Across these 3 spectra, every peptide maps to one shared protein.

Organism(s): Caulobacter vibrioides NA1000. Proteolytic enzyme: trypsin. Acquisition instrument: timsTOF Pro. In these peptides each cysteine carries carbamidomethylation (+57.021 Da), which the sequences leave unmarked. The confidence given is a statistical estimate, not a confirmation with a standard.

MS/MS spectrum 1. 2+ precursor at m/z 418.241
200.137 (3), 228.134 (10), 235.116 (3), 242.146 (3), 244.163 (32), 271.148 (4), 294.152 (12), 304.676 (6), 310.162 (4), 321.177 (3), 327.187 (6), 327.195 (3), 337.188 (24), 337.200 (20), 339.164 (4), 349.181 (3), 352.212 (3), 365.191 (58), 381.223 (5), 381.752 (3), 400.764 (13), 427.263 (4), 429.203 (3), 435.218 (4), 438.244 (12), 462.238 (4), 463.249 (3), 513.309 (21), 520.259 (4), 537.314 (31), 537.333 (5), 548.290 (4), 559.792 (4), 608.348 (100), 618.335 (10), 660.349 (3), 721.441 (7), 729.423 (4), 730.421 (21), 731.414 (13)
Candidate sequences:
  NIAVGHPK (99%)
Assigned peaks:
- 608.348: y6
- 365.191: int. AVGH
- 244.163: y2
- 537.314: y5
- 438.244: y4
- 294.152: int. VGH
- 228.134: b2
- 721.441: y7
- 304.676: y6^2
- 381.223: y3
- 200.137: a2
- 235.116: int. HP

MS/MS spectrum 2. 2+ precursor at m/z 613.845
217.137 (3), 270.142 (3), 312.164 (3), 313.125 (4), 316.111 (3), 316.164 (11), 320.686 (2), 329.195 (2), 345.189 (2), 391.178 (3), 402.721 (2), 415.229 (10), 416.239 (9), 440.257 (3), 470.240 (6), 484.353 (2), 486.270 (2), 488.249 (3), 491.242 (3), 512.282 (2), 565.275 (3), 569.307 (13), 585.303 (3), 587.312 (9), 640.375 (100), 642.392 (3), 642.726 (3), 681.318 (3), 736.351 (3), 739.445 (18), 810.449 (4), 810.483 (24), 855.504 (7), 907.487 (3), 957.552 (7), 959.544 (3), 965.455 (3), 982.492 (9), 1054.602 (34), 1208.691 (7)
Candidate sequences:
  ATPFAVPITPGR (99%)
Assigned peaks:
- 640.375: y6
- 1054.602: y10
- 810.483: y8
- 739.445: y7
- 569.307: b6-H2O
- 316.164: int. PFA
- 587.312: b6
- 957.552: y9
- 470.240: b5-H2O
- 312.164: y3-NH3
- 488.249: b5
- 270.142: b3
- 512.282: int. PFAVP
- 329.195: y3

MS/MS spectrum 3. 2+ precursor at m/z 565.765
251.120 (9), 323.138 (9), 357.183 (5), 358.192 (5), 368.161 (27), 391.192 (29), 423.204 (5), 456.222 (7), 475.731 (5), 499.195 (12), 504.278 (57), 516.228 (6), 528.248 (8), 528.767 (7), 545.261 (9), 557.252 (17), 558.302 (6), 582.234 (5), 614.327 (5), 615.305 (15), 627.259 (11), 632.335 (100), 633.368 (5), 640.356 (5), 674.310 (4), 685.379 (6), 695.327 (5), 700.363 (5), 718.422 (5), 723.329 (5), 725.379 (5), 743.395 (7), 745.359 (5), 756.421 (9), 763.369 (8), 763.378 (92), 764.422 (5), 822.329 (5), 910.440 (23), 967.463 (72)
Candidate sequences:
  YGFMQITDR (99%)
Assigned peaks:
- 632.335: y5
- 763.378: y6
- 967.463: y8
- 504.278: y4
- 391.192: y3
- 368.161: b3
- 910.440: y7
- 557.252: parent-NH3^2
- 615.305: y5-NH3
- 499.195: b4
- 627.259: b5
- 745.359: y6-H2O
- 614.327: y5-H2O

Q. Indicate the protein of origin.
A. 3-methylmercaptopropionyl-CoA ligase (CCNA_00970, A0A0H3C895).

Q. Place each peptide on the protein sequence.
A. YGFMQITDR (433-441), NIAVGHPK (460-467), ATPFAVPITPGR (724-735).

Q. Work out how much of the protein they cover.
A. 29 of 1006 amino acid residues (3%).